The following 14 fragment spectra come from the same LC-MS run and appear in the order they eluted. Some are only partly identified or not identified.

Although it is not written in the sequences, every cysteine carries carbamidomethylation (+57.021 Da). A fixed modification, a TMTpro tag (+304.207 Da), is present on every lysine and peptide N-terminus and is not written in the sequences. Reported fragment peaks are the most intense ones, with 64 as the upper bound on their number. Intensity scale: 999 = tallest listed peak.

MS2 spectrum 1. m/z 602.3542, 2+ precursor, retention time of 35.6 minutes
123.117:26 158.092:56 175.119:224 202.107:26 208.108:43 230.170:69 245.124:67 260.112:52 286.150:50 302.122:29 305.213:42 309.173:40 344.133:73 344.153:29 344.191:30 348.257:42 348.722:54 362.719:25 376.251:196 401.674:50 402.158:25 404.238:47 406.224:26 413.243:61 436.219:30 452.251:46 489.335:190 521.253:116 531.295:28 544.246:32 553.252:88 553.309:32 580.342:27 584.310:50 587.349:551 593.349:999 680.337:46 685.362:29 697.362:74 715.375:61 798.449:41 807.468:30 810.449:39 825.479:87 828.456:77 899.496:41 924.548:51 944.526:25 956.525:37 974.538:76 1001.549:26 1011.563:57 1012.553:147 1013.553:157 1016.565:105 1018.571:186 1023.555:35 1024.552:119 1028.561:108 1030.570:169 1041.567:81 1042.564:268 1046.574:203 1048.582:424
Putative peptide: AISS[-18.0106]PTVSR - 15% / AIS[-18.0106]SPTVSR - 15% / AISSPT[-18.0106]VSR - 10%
These differ only in where the modification sits.
Precursor neutral mass: 1202.694 Da
Ions assigned for the leading candidate:
158.092 y1-NH3
175.119 y1
245.124 y2-NH3
305.213 whole tag
344.191 y3-NH3
348.257 a1
376.251 b1
489.335 b2
593.349 p-H2O 2+
697.362 y7-H2O
715.375 y7
810.449 y8-H2O
825.479 b6-H2O
828.456 y8
924.548 b7-H2O

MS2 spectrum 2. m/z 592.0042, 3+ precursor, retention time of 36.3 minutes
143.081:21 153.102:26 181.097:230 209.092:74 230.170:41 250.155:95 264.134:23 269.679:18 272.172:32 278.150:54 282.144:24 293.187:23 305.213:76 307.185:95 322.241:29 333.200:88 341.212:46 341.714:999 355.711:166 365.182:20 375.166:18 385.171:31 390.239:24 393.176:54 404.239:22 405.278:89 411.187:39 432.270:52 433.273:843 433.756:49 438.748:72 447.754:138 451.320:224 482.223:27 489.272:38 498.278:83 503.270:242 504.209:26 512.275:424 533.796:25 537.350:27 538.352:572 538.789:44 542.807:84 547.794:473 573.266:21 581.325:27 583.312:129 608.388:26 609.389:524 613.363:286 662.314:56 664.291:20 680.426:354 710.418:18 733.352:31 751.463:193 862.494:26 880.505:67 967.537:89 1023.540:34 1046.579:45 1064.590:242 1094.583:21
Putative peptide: QPT[-18.0106]PPSEAAASK - 90%
Error: -0.6 ppm | Matched intensity: 52% | Cleavages seen: 10 of 11 | Precursor neutral mass: 1772.991 Da | Stretches of unproven order: P2-T3
Ions assigned:
143.081 internal AA
153.102 internal PT[-18.0106]-CO
181.097 internal PT[-18.0106]
264.134 internal PPS-H2O
269.679 y2 2+
278.150 internal PT[-18.0106]P
282.144 internal PPS
305.213 whole tag
365.182 internal T[-18.0106]PPS
385.171 internal PSEA
405.278 a1
411.187 internal PPSE
433.273 b1
451.320 y1
482.223 internal PPSEA
538.352 y2
581.325 y9 2+
609.389 y3
613.363 b3
680.426 y4
710.418 b4
751.463 y5
862.494 y6-H2O
880.505 y6
967.537 y7
1023.540 b7
1046.579 y8-H2O
1064.590 y8
1094.583 b8

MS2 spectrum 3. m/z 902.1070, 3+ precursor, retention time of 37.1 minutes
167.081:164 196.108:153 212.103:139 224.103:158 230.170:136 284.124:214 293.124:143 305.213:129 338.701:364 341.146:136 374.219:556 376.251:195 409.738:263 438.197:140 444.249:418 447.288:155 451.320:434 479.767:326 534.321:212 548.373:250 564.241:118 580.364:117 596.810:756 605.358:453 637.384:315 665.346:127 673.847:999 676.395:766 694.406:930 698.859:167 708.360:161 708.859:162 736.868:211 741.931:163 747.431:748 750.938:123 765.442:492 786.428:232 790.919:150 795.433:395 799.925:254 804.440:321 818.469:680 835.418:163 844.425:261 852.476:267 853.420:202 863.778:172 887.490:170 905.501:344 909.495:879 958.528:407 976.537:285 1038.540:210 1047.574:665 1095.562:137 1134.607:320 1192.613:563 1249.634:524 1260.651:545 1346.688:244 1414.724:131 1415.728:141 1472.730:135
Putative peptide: AASAAAASAASGS[+79.9663]PGPGEGSAGGEK - 98%
Error: -0.2 ppm | Matched intensity: 76% | Cleavages seen: 23 of 24 | Precursor neutral mass: 2703.299 Da | Stretches of unproven order: G12-S13
Ions assigned:
212.103 internal GPG
284.124 internal PGE
305.213 whole tag
338.701 y4-H2O 2+
341.146 internal GPGE
374.219 y5-H2O 2+
376.251 b1
438.197 internal PGPGE
447.288 b2
451.320 y1
534.321 b3
580.364 y2
596.810 y10 2+
605.358 b4
637.384 y3
673.847 y12 2+
676.395 b5
694.406 y4
708.360 y13-H3PO4 2+
708.859 y13-H3PO4 2+ 13C
736.868 y14-H3PO4 2+
747.431 b6
765.442 y5
818.469 b7
852.476 y6
887.490 b8-H2O
905.501 b8
909.495 y7
958.528 b9-H2O
976.537 b9
1038.540 y8
1047.574 b10
1095.562 y9
1134.607 b11
1192.613 y10
1249.634 y11
1260.651 b13-H3PO4
1346.688 y12
1414.724 b15-H3PO4
1415.728 b15-H3PO4 13C
1472.730 y14-H3PO4

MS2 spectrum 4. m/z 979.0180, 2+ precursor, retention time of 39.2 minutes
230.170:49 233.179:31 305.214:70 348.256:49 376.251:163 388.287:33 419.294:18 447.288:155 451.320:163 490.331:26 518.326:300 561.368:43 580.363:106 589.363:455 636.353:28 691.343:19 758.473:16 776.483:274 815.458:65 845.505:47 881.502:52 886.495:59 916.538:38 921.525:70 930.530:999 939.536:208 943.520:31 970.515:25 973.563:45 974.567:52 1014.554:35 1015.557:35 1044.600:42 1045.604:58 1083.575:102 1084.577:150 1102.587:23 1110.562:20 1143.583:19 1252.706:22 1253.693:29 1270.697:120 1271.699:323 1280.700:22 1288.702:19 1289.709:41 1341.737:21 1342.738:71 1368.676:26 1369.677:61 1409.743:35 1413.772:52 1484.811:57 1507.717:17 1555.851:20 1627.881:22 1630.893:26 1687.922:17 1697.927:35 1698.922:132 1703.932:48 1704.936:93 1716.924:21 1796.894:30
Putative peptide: AAAAPEAGAS[+79.9663]PVEK - 99%
Error: -0.0 ppm | Matched intensity: 46% | Cleavages seen: 11 of 13 | Precursor neutral mass: 1956.021 Da | Stretches of unproven order: P5-E6, P11-V12
Ions assigned:
305.214 whole tag
348.256 a1
376.251 b1
419.294 a2
447.288 b2
451.320 y1
490.331 a3
518.326 b3
561.368 a4
580.363 y2
589.363 b4
758.473 y4-H2O
776.483 y4
815.458 b6
845.505 y5-H3PO4
886.495 b7
916.538 y6-H3PO4
943.520 b8
973.563 y7-H3PO4
974.567 y7-H3PO4 13C
1014.554 b9
1015.557 b9 13C
1044.600 y8-H3PO4
1083.575 b10-H3PO4
1270.697 y10-H3PO4
1341.737 y11-H3PO4
1368.676 y10

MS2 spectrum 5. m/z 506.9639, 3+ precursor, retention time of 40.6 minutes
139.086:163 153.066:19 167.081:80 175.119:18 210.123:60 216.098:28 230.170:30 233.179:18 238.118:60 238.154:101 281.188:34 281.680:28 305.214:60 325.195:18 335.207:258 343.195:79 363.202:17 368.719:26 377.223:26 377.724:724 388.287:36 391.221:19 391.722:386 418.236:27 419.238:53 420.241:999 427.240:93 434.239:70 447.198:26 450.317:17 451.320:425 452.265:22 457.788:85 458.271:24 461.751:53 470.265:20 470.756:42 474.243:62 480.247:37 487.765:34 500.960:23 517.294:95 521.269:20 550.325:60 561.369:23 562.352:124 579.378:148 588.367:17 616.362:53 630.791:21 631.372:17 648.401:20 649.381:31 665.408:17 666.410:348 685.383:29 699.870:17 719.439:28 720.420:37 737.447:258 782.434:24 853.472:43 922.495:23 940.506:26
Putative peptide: DPVS[-18.0106]PASQK - 90%
Error: -0.0 ppm | Matched intensity: 58% | Cleavages seen: 8 of 8 | Precursor neutral mass: 1517.870 Da | Stretches of unproven order: none
Ions assigned:
139.086 internal S[-18.0106]P-CO
167.081 internal S[-18.0106]P
216.098 internal SQ
238.118 internal S[-18.0106]PA
281.680 y2-NH3 2+
305.214 whole tag
325.195 y3-NH3 2+
363.202 internal PVS[-18.0106]P
420.241 b1
434.239 internal PVS[-18.0106]PA
451.320 y1
452.265 y6 2+
500.960 p-H2O 3+
517.294 b2
521.269 internal PVS[-18.0106]PAS
550.325 y8 2+
561.369 y2-H2O
562.352 y2-NH3
579.378 y2
588.367 a3
616.362 b3
648.401 y3-H2O
649.381 y3-NH3
666.410 y3
685.383 b4
719.439 y4-H2O
720.420 y4-NH3
737.447 y4
782.434 b5
853.472 b6
922.495 b7-H2O
940.506 b7

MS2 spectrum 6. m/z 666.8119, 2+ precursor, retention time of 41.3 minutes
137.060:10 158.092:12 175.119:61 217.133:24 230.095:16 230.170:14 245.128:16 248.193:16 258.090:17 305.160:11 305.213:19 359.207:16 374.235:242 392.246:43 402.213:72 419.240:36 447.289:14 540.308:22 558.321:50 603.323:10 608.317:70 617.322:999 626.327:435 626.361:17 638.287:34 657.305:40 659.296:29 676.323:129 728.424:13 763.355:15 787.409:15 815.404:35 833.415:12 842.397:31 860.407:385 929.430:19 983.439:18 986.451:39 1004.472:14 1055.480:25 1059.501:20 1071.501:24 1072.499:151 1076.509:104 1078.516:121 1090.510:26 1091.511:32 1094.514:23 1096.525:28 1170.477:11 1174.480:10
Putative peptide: S[+79.9663]PSPCPFR as its M+1 isotope - 99%
Matched intensity: 56% | Cleavages seen: 5 of 7 | Precursor neutral mass: 1331.609 Da (M+1 peak) | Stretches of unproven order: P4-C5, P6-F7
Ions assigned:
158.092 y1-NH3
175.119 y1
217.133 internal PF-CO
230.095 internal PC-CO
245.128 internal PF
258.090 internal PC
305.160 y2-NH3
305.213 whole tag
402.213 y3-NH3
419.240 y3
558.321 b3-H3PO4
617.322 p-H3PO4 2+
638.287 b3-H2O
657.305 p-H2O 2+
659.296 y5-NH3
676.323 y5
763.355 y6
815.404 b5-H3PO4
842.397 y7-H2O
860.407 y7

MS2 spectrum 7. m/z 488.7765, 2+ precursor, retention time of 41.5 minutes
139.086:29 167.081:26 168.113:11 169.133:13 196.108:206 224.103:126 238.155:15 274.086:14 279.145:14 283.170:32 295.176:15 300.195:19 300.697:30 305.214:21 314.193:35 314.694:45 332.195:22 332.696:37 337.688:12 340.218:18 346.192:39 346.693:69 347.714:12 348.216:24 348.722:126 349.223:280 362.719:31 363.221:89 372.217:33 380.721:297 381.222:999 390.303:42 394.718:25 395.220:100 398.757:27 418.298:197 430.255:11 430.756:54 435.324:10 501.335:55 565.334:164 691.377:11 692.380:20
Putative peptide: LM[+15.9949]GS[-18.0106]PVA - 40%
Precursor neutral mass: 975.538 Da
Ions assigned:
305.214 whole tag
390.303 a1
418.298 b1
501.335 b2-CH4SO
565.334 b2
691.377 b4

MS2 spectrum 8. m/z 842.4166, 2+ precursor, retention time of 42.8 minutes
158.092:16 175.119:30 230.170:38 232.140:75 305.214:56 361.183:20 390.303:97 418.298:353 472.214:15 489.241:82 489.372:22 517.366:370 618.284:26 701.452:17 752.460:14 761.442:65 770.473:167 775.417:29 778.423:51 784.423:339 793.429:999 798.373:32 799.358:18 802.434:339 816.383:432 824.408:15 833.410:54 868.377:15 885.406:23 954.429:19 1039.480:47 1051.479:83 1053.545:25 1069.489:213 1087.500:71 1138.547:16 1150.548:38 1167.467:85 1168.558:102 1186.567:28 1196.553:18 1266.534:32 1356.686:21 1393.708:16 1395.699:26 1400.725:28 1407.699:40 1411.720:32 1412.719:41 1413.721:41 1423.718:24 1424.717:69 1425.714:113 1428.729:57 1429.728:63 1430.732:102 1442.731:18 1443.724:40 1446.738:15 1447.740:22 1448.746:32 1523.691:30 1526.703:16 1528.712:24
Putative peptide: IVPSS[+79.9663]PTEQEGR - 99%
Error: -0.9 ppm | Matched intensity: 61% | Cleavages seen: 9 of 11 | Precursor neutral mass: 1682.819 Da | Stretches of unproven order: P3-S4, P6-T7
Ions assigned:
158.092 y1-NH3
175.119 y1
232.140 y2
305.214 whole tag
361.183 y3
390.303 a1
418.298 b1
472.214 y4-NH3
489.241 y4
489.372 a2
517.366 b2
618.284 y5
701.452 b4
770.473 b5-H3PO4
793.429 p-H3PO4 2+
798.373 y7-H2O
799.358 y7-NH3
816.383 y7
833.410 p-H2O 2+
885.406 y8-H3PO4
1069.489 y10-H3PO4
1167.467 y10
1168.558 y11-H3PO4
1266.534 y11

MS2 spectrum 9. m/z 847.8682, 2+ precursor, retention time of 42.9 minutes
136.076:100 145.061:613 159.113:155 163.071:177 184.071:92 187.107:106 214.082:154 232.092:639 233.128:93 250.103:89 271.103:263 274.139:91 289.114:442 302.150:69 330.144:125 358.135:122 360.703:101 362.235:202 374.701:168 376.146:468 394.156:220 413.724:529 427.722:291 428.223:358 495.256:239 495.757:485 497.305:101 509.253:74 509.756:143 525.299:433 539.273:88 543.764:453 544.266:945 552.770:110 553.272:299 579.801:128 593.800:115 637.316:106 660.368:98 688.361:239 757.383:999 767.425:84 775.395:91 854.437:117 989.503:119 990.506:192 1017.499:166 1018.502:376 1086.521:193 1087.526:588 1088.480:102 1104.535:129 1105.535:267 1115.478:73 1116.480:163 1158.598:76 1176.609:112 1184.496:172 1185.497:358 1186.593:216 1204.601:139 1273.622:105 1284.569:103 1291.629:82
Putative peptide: GYYS[+79.9663]PYSVSGSGS - 99%
Error: +1.2 ppm | Matched intensity: 38% | Cleavages seen: 7 of 12 | Precursor neutral mass: 1693.722 Da | Stretches of unproven order: S4-Y6, S7-V8, S9-G10, G12-S13
Ions assigned:
136.076 Y immonium
145.061 y2-H2O
163.071 y2
232.092 y3-H2O
250.103 y3
274.139 internal SVS
289.114 y4-H2O
362.235 b1
376.146 y5-H2O
394.156 y5
497.305 a2
525.299 b2
660.368 a3
688.361 b3
757.383 b4-H3PO4
854.437 b5-H3PO4
1017.499 b6-H3PO4
1104.535 b7-H3PO4
1115.478 b6
1184.496 b7-H2O

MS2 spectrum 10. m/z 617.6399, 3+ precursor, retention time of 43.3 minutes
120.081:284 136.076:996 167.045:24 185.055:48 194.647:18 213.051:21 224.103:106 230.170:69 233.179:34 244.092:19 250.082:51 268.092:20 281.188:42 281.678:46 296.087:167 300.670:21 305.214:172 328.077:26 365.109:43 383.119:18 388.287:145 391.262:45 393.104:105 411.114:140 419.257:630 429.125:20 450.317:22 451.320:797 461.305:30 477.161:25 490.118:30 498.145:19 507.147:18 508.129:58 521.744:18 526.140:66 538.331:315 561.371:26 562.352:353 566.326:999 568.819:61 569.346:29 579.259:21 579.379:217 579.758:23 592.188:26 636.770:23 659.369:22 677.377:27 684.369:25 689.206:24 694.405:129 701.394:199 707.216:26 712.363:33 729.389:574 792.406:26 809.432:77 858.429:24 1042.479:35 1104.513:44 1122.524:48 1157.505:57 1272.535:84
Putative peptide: NFYES[-18.0106]DDDQK - 85%
Error: -0.0 ppm | Matched intensity: 80% | Cleavages seen: 8 of 9 | Precursor neutral mass: 1849.898 Da | Stretches of unproven order: S5-D6
Ions assigned:
120.081 F immonium
136.076 Y immonium
167.045 internal S[-18.0106]D-H2O
185.055 internal S[-18.0106]D
244.092 internal DQ
281.678 y2-NH3 2+
305.214 whole tag
391.262 a1
419.257 b1
429.125 internal ES[-18.0106]DD
451.320 y1
477.161 internal YES[-18.0106]D
538.331 a2
561.371 y2-H2O
562.352 y2-NH3
566.326 b2
579.379 y2
677.377 y3-NH3
694.405 y3
701.394 a3
712.363 b3-NH3
729.389 b3
792.406 y4-NH3
809.432 y4
858.429 b4
1042.479 b6
1104.513 y7-H2O
1122.524 y7
1157.505 b7
1272.535 b8

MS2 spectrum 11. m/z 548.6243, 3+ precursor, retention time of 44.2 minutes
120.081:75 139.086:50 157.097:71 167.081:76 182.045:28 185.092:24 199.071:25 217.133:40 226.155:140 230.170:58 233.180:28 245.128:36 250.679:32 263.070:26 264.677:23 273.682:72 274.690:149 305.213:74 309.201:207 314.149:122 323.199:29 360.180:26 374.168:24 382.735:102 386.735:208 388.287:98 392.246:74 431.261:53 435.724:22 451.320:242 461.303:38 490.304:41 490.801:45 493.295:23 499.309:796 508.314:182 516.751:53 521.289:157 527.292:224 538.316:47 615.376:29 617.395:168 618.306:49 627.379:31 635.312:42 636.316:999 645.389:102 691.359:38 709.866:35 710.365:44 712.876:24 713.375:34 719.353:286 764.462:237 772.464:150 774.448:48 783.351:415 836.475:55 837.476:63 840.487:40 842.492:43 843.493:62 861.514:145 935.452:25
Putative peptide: SEDM[+15.9949]PFS[-18.0106]PK - 90%
Error: -0.7 ppm | Matched intensity: 58% | Cleavages seen: 8 of 8 | Precursor neutral mass: 1642.851 Da | Stretches of unproven order: none
Ions assigned:
120.081 F immonium
139.086 internal S[-18.0106]P-CO
167.081 internal S[-18.0106]P
217.133 internal PF-CO
245.128 internal PF
263.070 internal DM[+15.9949]
274.690 y2 2+
305.213 whole tag
309.201 y3 2+
314.149 internal PFS[-18.0106]
382.735 y4 2+
392.246 b1
431.261 y5 2+
451.320 y1
493.295 a2
521.289 b2
527.292 p-CH4SO 3+
617.395 y3
618.306 b3-H2O
636.316 b3
719.353 b4-CH4SO
764.462 y4
783.351 b4
861.514 y5

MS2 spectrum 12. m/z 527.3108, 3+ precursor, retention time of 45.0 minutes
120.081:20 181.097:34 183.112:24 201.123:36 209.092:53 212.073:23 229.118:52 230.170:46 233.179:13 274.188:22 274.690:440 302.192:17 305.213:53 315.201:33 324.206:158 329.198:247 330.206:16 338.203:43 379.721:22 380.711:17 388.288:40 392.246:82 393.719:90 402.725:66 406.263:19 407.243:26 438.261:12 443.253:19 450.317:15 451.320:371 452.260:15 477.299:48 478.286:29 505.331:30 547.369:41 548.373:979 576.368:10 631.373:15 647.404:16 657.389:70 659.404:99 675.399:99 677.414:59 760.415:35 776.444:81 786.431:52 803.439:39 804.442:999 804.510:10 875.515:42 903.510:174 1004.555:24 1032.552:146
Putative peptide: SLS[-18.0106]TEVEPK - 60% / SLST[-18.0106]EVEPK - 30%
These differ only in where the modification sits.
Precursor neutral mass: 1578.911 Da
Ions assigned for the leading candidate:
183.112 internal LS[-18.0106]
201.123 internal EV-CO
229.118 internal EV
274.690 y2 2+
305.213 whole tag
330.206 y3-H2O 2+
392.246 b1
451.320 y1
505.331 b2
548.373 y2
647.404 a4
657.389 b4-H2O
659.404 y3-H2O
675.399 b4
677.414 y3
776.444 a5
786.431 b5-H2O
804.442 b5
875.515 a6
903.510 b6
1004.555 a7
1032.552 b7

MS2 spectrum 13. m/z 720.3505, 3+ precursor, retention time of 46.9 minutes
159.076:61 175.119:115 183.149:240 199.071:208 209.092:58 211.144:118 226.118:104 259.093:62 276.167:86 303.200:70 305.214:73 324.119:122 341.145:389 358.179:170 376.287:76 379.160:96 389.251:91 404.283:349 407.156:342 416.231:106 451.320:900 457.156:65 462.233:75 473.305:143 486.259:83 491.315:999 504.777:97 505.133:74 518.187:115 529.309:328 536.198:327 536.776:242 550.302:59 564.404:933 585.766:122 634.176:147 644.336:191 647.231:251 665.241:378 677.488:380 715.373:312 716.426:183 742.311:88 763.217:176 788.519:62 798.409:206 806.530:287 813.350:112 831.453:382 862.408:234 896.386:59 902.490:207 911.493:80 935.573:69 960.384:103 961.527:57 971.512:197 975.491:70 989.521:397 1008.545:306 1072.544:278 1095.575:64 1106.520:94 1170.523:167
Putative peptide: FCMAYIS[+79.9663]ADQHK - 30% / FCMAY[+79.9663]ISADQHK - 25%
These differ only in where the modification sits.
Precursor neutral mass: 2158.030 Da
Ions assigned for the leading candidate:
416.231 y4 2+
486.259 y6-H3PO4 2+
716.426 y3
831.453 y4
902.490 y5
971.512 y6-H3PO4

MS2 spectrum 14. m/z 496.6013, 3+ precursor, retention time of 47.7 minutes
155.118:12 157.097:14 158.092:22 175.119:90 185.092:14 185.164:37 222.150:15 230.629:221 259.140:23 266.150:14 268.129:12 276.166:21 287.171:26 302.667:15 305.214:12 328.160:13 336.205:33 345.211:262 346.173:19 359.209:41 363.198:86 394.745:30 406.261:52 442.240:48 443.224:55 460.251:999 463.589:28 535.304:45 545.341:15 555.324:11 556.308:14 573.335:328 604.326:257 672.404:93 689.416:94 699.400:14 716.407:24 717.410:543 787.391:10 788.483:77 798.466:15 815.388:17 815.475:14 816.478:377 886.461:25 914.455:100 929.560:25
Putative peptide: TES[+79.9663]LVIPSTR as its M+1 isotope - 99%
Matched intensity: 82% | Cleavages seen: 8 of 9 | Precursor neutral mass: 1486.782 Da (M+1 peak) | Stretches of unproven order: S3-L4
Ions assigned:
157.097 internal PS-CO
158.092 y1-NH3
175.119 y1
185.092 internal PS
230.629 y4 2+
259.140 y2-NH3
276.166 y2
287.171 y5 2+
305.214 whole tag
346.173 y3-NH3
363.198 y3
406.261 b1
442.240 y4-H2O
443.224 y4-NH3
460.251 y4
535.304 b2
555.324 y5-H2O
556.308 y5-NH3
573.335 y5
604.326 b3-H3PO4
672.404 y6
717.410 b4-H3PO4
787.391 a4
815.388 b4
816.478 b5-H3PO4
886.461 a5
914.455 b5
929.560 b6-H3PO4

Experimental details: The origin of the sample is Homo sapiens. Experimental condition: run type: fraction series; extract: Fe-NTA phosphopeptide enrichment; fraction: 2. Protease used: trypsin. Which instrument and fragmentation? Orbitrap Ascend and HCD.